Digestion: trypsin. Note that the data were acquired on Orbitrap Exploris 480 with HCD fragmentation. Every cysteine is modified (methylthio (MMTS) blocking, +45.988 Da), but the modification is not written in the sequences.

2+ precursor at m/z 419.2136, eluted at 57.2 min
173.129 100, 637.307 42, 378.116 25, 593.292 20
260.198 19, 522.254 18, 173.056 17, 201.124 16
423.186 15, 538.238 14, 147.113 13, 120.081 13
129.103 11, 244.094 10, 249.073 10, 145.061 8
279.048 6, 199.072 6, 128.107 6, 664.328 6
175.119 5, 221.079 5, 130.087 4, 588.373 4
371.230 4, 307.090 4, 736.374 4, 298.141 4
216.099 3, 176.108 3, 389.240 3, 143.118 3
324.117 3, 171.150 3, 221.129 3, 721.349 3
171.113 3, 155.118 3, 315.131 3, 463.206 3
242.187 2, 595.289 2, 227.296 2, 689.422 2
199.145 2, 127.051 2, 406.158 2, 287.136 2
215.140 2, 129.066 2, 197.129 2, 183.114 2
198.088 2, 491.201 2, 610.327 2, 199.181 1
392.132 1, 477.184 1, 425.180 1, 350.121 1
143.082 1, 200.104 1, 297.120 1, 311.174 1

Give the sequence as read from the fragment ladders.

Precursor (2+) at m/z 419.2136: neutral mass 836.413 Da.

y series (read from the C-terminus; start 19.018, water plus a proton):
y1 147.113: +128.095 = K
y2 260.198: +113.085 = L/I
y3 389.240: +129.042 = E
y4 538.238: +148.998 = C(+45.99)
y5 637.307: +99.069 = V
y6 736.374: +99.067 = V
Gap from the last y ion to MH+: 101.05 = T

The matched peptide reads TVVCEIK and has a calculated mass of 836.414 Da. The ladders do not distinguish L from I.

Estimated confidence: very strong, 99%
Peak annotations: 147.11 is y1; 260.20 is y2; 389.24 is y3; 538.24 is y4; 637.31 is y5; 736.37 is y6; 201.12 is b2; 129.10 is y1-H2O; 130.09 is y1-NH3; 242.19 is y2-H2O; 371.23 is y3-H2O; 183.11 is b2-H2O; 173.13 is a2; 171.15 is VV-CO internal; 199.15 is VV internal; 221.08 is VC-CO internal; 249.07 is VC internal; 279.05 is CE internal; 378.12 is VCE internal; 392.13 is CEI internal; 477.18 is VVCE internal; 491.20 is VCEI internal